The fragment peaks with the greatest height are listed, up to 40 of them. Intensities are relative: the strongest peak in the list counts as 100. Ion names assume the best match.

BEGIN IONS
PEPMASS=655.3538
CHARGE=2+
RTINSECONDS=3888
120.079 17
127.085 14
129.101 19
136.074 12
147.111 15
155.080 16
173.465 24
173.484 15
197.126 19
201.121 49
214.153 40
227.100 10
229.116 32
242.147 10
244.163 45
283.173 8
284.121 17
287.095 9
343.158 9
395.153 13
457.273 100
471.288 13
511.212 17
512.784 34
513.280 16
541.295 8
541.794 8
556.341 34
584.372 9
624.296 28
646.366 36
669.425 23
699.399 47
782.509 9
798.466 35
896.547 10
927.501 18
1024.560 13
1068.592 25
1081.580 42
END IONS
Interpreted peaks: 147.111 y1+, 244.163 y2+, 471.288 y4+, 584.372 y5+, 699.399 y6+, 798.466 y7+, 927.501 y8+, 1024.560 y9+, 512.784 y9++, 1081.580 y10+, 541.295 y10++, 229.116 b2+, 129.101 y1-H2O+, 201.121 a2+, 284.121 int. EGP, 343.158 int. DIN, 541.794 y10++ iso1
Sequence: VEGPEVDINLPK, 99%
PTMs: none; Precursor error: +0.4 ppm; Explained intensity: 45%; Backbone bonds with an ion: 9 of 11; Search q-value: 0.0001; From protein: Neuroblast differentiation-associated AHNAK isoform X1 (ROHU_014475, A0A498NU79); Observed mass: 1308.693 Da; Stretches of unproven order: V1-E2, N9-L10

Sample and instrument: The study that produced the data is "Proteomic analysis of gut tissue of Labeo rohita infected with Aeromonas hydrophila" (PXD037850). Organism of origin: Labeo rohita. The sample: material: intestine tissue; treatment: vehicle (PBS injection); time: 48 hours post infection. Digestion: trypsin. Instrument and fragmentation method: Orbitrap Fusion, HCD.